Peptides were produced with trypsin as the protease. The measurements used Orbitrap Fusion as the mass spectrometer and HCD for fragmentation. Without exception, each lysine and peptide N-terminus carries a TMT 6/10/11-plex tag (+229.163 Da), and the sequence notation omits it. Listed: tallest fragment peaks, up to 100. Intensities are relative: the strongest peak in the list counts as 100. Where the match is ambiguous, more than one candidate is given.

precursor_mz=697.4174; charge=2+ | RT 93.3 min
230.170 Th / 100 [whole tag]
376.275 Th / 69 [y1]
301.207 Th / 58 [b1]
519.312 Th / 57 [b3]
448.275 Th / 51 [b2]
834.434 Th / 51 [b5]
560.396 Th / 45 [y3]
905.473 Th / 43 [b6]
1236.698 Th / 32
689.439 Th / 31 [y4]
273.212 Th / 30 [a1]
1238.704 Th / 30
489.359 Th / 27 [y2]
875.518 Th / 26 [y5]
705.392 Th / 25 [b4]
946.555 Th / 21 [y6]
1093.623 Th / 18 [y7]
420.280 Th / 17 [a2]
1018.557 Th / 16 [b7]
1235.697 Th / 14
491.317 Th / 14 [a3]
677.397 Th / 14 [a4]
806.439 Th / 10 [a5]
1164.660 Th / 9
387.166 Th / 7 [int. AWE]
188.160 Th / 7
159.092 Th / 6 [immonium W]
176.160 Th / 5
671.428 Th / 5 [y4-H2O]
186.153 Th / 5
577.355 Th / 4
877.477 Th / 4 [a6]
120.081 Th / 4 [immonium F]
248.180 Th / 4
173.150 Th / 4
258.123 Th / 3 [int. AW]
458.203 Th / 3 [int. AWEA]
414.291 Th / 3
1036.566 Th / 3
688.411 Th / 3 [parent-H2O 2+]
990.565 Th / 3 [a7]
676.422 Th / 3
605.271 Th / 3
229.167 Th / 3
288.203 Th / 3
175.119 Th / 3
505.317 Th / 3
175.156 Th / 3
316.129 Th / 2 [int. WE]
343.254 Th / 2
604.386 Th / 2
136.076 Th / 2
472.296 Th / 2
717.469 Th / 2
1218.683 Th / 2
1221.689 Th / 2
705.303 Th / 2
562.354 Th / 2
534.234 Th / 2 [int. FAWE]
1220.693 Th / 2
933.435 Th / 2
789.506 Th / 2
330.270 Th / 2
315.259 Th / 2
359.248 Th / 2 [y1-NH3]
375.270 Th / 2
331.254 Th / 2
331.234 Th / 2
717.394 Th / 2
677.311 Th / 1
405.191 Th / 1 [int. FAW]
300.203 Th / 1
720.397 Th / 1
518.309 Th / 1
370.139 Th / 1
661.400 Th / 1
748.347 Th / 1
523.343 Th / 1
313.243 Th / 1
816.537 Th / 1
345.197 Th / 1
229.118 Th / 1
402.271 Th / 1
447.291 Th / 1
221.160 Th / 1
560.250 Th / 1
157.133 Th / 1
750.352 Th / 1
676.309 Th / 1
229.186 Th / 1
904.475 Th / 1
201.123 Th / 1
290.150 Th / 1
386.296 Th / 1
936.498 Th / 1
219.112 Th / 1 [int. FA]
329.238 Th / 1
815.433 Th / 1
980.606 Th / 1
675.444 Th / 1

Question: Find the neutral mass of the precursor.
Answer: 1392.820 Da [(m/z − 1.00728) × 2].

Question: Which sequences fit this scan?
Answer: AFAWEAIK
Match confidence: confident, 99%

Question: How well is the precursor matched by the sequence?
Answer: We calculate m/z 697.4158, so the error is +2.2 ppm.